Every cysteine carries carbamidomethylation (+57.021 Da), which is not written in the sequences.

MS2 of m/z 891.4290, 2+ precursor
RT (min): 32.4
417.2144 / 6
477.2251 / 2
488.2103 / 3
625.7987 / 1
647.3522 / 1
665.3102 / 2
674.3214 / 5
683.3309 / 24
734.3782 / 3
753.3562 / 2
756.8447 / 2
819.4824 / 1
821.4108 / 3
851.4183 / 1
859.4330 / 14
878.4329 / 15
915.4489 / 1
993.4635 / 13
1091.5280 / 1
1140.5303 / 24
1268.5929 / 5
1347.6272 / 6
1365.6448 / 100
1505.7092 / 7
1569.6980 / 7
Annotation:
| m/z | ion |
|---|---|
| 1365.6448 | y13 |
| 1140.5303 | y11 |
| 683.3309 | y13++ |
| 878.4329 | y9 |
| 859.4330 | parent-CH4SO++ |
| 993.4635 | y10 |
| 1569.6980 | y15 |
| 1505.7092 | y15-CH4SO |
| 417.2144 | b4 |
| 1347.6272 | y13-H2O |
| 1268.5929 | y12 |
| 674.3214 | y13-H2O++ |
| 734.3782 | y7 |
| 821.4108 | y8 |
| 756.8447 | y14++ |
| 625.7987 | y12-H2O++ |
| 647.3522 | y6 |
Hits: {"IVGM[Oxidation]PQFDGSSGLSNTR": "firm, 99%"}
Molecular formula: C74H120N22O27S; Calculated monoisotopic mass: 1780.8414 Da; Matched intensity: 95%; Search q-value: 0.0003; Residues whose order the peaks leave open: I1-V2, G12-R17

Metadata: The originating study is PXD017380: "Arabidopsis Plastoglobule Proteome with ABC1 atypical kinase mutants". The sample is from Arabidopsis thaliana. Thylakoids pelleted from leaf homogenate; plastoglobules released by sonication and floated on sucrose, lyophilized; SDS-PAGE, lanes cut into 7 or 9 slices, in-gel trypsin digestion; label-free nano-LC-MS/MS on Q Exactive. The sample: strain: Col-0; time: 2.5 weeks growth; medium: soil, 16 hour photoperiod. Enzyme: trypsin. Analysis was carried out on Q Exactive.